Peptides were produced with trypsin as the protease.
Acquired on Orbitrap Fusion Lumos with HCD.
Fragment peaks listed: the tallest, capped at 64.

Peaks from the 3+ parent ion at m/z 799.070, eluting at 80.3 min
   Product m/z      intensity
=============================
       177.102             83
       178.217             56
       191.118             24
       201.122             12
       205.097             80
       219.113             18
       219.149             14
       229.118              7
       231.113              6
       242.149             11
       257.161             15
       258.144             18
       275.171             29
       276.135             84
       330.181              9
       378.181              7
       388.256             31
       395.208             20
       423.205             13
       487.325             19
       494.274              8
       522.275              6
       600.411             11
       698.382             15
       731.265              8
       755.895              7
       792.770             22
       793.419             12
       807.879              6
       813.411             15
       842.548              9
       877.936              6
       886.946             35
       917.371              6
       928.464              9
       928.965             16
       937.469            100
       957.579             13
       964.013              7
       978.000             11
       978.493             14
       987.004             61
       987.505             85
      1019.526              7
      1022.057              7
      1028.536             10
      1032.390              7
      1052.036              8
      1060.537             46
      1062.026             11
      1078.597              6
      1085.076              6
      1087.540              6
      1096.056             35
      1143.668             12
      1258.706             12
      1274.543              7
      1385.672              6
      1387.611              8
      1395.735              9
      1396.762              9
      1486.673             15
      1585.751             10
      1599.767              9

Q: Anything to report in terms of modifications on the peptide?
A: Yes, it is modified: a diglycine remnant of ubiquitin on K15.

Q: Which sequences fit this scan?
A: GFAFVTFDDHDSVDK(gg)IVIQK, probability 0.99

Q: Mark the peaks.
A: 177.102 (a2) | 191.118 (internal-FA-CO) | 201.122 (internal-VT) | 205.097 (b2) | 219.113 (internal-FA) | 242.149 (internal-IQ) | 257.161 (y2-H2O) | 258.144 (y2-NH3) | 275.171 (y2) | 276.135 (b3) | 388.256 (y3) | 395.208 (a4) | 423.205 (b4) | 487.325 (y4) | 494.274 (a5) | 522.275 (b5) | 600.411 (y5) | 698.382 (y11^2) | 755.895 (y12^2) | 813.411 (y13^2) | 842.548 (y6) | 877.936 (y14-H2O^2) | 886.946 (y14^2) | 928.464 (y15-H2O^2) | 928.965 (y15-NH3^2) | 937.469 (y15^2) | 957.579 (y7) | 978.000 (y16-H2O^2) | 978.493 (y16-NH3^2) | 987.004 (y16^2) | 987.505 (y16^2 isotope) | 1052.036 (y17-NH3^2) | 1060.537 (y17^2) | 1087.540 (y18-NH3^2) | 1096.056 (y18^2) | 1143.668 (y9) | 1258.706 (y10)

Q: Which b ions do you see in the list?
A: b2, b3, b4 and b5.

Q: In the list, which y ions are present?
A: y2, y3, y4, y5, y6, y7, y9, y10, y11, y12, y13, y14, y15, y16, y17 and y18.